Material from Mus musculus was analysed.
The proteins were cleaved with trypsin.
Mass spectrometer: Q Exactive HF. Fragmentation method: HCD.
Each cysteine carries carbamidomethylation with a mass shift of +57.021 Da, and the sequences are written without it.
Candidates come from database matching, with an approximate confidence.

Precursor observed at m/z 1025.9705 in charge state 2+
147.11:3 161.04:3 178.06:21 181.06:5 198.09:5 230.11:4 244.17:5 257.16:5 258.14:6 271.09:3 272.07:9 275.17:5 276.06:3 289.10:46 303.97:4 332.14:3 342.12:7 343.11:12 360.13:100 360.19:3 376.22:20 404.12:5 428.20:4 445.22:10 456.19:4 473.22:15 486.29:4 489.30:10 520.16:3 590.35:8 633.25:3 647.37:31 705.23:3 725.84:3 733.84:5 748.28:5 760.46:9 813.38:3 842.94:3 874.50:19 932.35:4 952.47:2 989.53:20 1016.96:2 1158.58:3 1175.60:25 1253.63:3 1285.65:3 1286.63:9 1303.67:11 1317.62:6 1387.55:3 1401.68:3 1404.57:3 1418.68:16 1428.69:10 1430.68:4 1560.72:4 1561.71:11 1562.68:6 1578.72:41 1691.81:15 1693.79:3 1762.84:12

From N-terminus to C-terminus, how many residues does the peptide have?
It contains 17 residues.

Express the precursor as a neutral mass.
Result 2049.926 Da; calc: (m/z − 1.00728) × 2.

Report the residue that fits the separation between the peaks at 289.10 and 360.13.
With a residue mass of 71.04, alanine (A) matches the gap of 71.03.

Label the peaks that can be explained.
147.11 (y1) | 230.11 (internal-TQ) | 257.16 (y2-18) | 258.14 (y2-17) | 271.09 (b2-18) | 272.07 (b2-17) | 275.17 (y2) | 276.06 (internal-CD) | 289.10 (b2) | 332.14 (a3) | 342.12 (b3-18) | 343.11 (b3-17) | 360.13 (b3) | 376.22 (y3) | 404.12 (internal-CDQ) | 445.22 (a4) | 456.19 (b4-17) | 473.22 (b4) | 489.30 (y4) | 590.35 (y5) | 633.25 (b5) | 647.37 (y6) | 748.28 (b6) | 760.46 (y7) | 874.50 (y8) | 989.53 (y9) | 1016.96 (p-18^2) | 1158.58 (y10-17) | 1175.60 (y10) | 1285.65 (y11-18) | 1286.63 (y11-17) | 1303.67 (y11) | 1387.55 (b11-17) | 1404.57 (b11) | 1418.68 (y12) | 1560.72 (y13-18) | 1578.72 (y13) | 1691.81 (y14) | 1762.84 (y15)

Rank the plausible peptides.
CQAICDQWDNLGTLTQK, confident

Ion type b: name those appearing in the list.
b2, b3, b4, b5, b6 and b11.

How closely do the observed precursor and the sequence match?
The calculated value is m/z 1025.9697, and the resulting error is +0.8 ppm.

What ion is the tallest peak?
Peak m/z 360.13 -> b3: the first 3 residues (CQA), charge 1+.